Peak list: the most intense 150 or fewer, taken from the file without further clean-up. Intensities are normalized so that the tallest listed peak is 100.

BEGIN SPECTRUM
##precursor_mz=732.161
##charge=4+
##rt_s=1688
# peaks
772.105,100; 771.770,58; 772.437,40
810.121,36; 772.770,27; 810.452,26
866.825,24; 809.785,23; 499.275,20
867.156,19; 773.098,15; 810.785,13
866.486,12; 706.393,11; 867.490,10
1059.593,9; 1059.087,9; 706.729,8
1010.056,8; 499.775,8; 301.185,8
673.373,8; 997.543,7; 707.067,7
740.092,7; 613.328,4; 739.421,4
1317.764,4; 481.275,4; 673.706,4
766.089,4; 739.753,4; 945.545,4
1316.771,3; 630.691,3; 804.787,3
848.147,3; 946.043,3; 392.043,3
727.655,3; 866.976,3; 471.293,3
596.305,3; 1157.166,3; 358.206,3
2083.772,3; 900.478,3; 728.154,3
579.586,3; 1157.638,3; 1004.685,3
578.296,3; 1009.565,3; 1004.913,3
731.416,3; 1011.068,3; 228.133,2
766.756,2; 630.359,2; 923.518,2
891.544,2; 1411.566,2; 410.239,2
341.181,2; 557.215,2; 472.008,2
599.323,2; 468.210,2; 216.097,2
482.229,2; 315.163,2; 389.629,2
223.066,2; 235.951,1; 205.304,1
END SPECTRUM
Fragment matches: b3 216.10 | int LN 228.13 | int NPVV 410.24 | b6-H2O 481.28 | y8^2+ 499.28 | y8^2+ isotope 499.78 | b7-NH3 596.31 | b7 613.33 | y16^3+ 630.36 | y16^3+ isotope 630.69 | y17^3+ 673.37 | y17^3+ isotope 673.71 | y18^3+ 706.39 | y18^3+ isotope 706.73 | y18^3+ 2nd isotope 707.07 | parent-H2O^4+ 727.66 | y19^3+ 739.42 | y19^3+ isotope 739.75 | y19^3+ 2nd isotope 740.09 | y20^3+ 771.77 | y20^3+ isotope 772.11 | y20^3+ 2nd isotope 772.44 | y20^3+ 3rd isotope 772.77 | y21^3+ 809.79 | y21^3+ isotope 810.12 | y21^3+ 2nd isotope 810.45 | y21^3+ 3rd isotope 810.79 | y23^3+ 866.49 | y23^3+ isotope 866.83 | y23^3+ 2nd isotope 867.16 | y23^3+ 3rd isotope 867.49 | y7 900.48 | y8 997.54 | y17^2+ 1009.57 | y18^2+ 1059.09 | y18^2+ isotope 1059.59 | y20^2+ 1157.17
Peptide call: ASGLGLNPVVEGQNLRIPIPPLTEERR [fairly confident, 90%]
Mods: none
Chemical formula: C128H217N39O39
Calculated monoisotopic mass: 2924.6196 Da
Backbone bonds with an ion: 10 of 26
Taxon: Caulobacter vibrioides
Observed mass: 2924.615 Da
Order not fixed by the main ion series: A1-G3, G5-L6, G12-I19, P21-R27

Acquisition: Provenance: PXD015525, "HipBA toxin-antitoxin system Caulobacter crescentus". Species of origin: Caulobacter vibrioides NA1000. Sample conditions: strain: NA1000; material: cells; genotype: wild type; time: exponential phase; medium: PYE; extract: SCX fraction, IMAC phosphopeptide enrichment. Protease: trypsin. For these measurements the instrument was Q Exactive and fragmentation was done by HCD.